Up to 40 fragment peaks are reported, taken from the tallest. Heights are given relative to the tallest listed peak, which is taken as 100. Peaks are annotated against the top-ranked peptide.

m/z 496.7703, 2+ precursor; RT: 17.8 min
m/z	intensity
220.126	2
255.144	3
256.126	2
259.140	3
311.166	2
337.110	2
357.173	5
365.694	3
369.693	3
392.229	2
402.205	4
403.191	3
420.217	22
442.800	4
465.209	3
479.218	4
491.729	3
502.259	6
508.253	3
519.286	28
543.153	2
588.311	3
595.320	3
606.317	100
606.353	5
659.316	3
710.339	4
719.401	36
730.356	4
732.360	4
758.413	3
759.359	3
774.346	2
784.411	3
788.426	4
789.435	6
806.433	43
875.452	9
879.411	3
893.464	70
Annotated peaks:
y4+ 420.217
y5+ 519.286
y6+ 606.317
y7+ 719.401
y8+ 806.433
y9+ 893.464
y4-H2O+ 402.205
y4-NH3+ 403.191
y5-NH3+ 502.259
y6-H2O+ 588.311
y8-H2O+ 788.426
y9-H2O+ 875.452
b3-H2O+ 256.126
Shortlist:
1. VSSLSVSASR | 99%
Calculated monoisotopic mass: 991.5298 Da | Error: -3.8 ppm | Bond coverage: 6 of 9 | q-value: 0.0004 | Source protein: Flocculation protein FLO11-like (LOC113109723, A0A6P6Q6Z3) | Location: 879-888 | Precursor neutral mass: 991.526 Da | Order taken from the database: S7-R10

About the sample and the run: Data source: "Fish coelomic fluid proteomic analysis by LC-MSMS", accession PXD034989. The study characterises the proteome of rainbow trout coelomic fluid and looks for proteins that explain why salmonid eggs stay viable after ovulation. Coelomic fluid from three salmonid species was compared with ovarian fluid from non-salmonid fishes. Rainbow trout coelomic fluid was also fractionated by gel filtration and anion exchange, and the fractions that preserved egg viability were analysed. Enzyme used for proteolysis: trypsin. MS instrument: timsTOF Pro.